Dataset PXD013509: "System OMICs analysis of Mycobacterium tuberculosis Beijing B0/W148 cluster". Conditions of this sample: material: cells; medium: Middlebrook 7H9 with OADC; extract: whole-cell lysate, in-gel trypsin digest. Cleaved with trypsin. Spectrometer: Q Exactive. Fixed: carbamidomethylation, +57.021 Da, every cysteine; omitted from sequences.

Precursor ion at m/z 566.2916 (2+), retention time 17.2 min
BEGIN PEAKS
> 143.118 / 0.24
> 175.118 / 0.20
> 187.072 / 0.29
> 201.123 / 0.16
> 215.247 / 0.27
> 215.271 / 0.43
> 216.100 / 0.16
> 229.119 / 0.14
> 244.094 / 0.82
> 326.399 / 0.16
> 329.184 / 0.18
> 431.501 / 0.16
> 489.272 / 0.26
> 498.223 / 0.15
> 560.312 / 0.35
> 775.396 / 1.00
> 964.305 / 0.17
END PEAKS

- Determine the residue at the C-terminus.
  R = arginine.

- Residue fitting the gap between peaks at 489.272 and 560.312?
  The gap comes to 71.040. The residue that fits is alanine (A), residue mass 71.037.

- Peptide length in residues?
  The peptide has 11 residues.

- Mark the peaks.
    175.118 y1 +R
  489.272 y4 +TVN
  560.312 y5 +A
  775.396 y7 +SQ
  187.072 b2 +DA
  244.094 b3 +G
  216.100 a3
  201.123 internal IS

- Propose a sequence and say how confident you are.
  DAGISQATVNR
Assignment confidence: very strong, 99%

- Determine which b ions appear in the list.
  b2 and b3.